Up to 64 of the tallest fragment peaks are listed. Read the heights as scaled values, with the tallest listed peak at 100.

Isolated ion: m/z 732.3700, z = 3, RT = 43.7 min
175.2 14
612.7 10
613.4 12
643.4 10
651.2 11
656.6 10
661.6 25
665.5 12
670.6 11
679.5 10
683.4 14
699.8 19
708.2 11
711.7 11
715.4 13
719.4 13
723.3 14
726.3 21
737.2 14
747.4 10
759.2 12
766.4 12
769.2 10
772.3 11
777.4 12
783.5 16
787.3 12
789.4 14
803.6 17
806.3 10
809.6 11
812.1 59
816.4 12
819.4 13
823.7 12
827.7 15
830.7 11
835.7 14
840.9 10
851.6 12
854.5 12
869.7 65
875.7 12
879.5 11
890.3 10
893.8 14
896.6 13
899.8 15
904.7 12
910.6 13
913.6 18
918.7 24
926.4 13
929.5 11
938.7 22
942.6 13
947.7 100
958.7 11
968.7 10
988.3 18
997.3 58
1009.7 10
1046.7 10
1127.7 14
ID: TTVGVDGSLYKMHPQYSRR
P(correct): 0.99
Molecular formula: C95H151N29O29S | Precursor error: -3.3 ppm | Share of listed intensity explained: 33% | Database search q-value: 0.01 | Protein match: hexokinase (LOC110086784, A0A6J0UWE8) | Species: Pogona vitticeps | Observed mass: 2194.088 Da
Fragment annotation: 947.7 [y16^2], 869.7 [y14^2], 812.1 [y13^2], 997.3 [y17^2], 783.5 [y12^2], 175.2 [y1], 789.4 [y6-17], 683.4 [y10^2], 806.3 [y6]

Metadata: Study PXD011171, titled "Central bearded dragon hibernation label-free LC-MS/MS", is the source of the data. Sample from Pogona vitticeps. Cleavage enzyme: trypsin. Instrument: Orbitrap Fusion Lumos. Low-resolution MS/MS; allow 0.5 m/z on fragment masses.